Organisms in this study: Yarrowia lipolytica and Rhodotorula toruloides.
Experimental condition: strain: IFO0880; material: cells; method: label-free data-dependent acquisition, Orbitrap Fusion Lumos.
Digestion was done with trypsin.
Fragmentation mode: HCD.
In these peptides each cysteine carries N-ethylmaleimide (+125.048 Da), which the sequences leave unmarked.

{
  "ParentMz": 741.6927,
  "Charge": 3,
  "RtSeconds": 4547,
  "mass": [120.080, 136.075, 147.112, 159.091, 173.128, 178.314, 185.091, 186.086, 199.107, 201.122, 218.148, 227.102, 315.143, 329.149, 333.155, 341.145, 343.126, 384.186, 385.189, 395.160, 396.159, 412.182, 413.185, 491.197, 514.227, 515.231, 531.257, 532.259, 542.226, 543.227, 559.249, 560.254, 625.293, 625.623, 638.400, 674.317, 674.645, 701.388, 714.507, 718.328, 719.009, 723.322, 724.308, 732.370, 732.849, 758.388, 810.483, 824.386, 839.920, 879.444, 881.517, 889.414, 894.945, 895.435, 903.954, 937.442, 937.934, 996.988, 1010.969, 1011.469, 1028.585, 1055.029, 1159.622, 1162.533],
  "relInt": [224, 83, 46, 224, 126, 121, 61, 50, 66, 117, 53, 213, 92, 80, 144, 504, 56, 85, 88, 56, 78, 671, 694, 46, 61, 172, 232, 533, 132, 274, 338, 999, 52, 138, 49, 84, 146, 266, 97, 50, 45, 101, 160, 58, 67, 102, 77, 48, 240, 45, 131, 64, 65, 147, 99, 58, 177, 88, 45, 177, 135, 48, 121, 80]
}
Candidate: ETWQYNNQMFATAAHLVAK [near certain, 99%]
Monoisotopic mass: 2222.0579 Da
Intensity explained: 20%
Backbone bonds with an ion: 11 of 18
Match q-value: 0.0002
Protein: Beta-lactamase/transpeptidase-like protein (AAT19DRAFT_13295, A0A2T0AE53)
Location: 178-196
Taxon: Rhodotorula toruloides
Observed mass: 2222.056 Da
Order taken from the database: E1-T2, N6-Q8, T12-A13, A14-V17
Matched peaks:
imm. F: 120.080
imm. Y: 136.075
y1: 147.112
imm. W: 159.091
y2-NH3: 201.122
y2: 218.148
y6: 638.400
y14++: 758.388
y8: 810.483
y15++: 839.920
y9: 881.517
y16-H2O++: 894.945
y16-NH3++: 895.435
y16++: 903.954
y17++: 996.988
y10: 1028.585
y11: 1159.622